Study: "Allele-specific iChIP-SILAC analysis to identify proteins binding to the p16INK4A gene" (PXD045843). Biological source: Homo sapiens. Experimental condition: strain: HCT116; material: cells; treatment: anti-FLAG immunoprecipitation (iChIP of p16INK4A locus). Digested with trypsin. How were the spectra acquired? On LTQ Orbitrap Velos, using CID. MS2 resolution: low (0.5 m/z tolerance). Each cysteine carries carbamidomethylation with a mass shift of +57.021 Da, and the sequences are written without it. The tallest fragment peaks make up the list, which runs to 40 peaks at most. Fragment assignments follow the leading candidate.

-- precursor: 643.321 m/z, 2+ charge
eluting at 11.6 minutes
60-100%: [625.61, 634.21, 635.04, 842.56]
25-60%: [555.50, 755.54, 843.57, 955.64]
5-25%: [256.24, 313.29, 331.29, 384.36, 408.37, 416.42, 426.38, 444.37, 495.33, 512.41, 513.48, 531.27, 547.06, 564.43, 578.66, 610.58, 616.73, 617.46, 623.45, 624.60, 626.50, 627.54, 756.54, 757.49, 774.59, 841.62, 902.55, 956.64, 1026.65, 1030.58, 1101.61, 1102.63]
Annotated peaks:
| m/z | ion |
|---|---|
| 256.24 | y(2) |
| 384.36 | y(3) |
| 512.41 | y(4) |
| 755.54 | y(6) |
| 842.56 | y(7) |
| 955.64 | y(8) |
| 1026.65 | y(9) |
| 564.43 | y(10)++ |
| 331.29 | b(4) |
| 444.37 | b(5) |
| 531.27 | b(6) |
| 774.59 | b(8) |
| 902.55 | b(9) |
| 1030.58 | b(10) |
| 1101.61 | b(11) |
| 495.33 | y(4)-NH3 |
| 623.45 | y(5)-H2O |
| 555.50 | y(10)-H2O++ |
| 313.29 | b(4)-H2O |
| 426.38 | b(5)-H2O |
| 416.42 | a(5) |
| 617.46 | a(7) |
| 634.21 | prec-H2O++ |
| 756.54 | y(6) iso1 |
| 843.57 | y(7) iso1 |
| 956.64 | y(8) iso1 |
| 1102.63 | b(11) iso1 |
Matches:
* ASTALSNEQQAR[Label:13C(6)15N(4)] | 99%
PTMs: a heavy SILAC label on R12; Formula: C44[13C]6H86N14[15N]4O21; Calculated monoisotopic mass: 1284.6298 Da; Share of listed intensity explained: 65%; Bond coverage: 9 of 11; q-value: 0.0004; Protein's organism: Homo sapiens; Observed mass: 1284.627 Da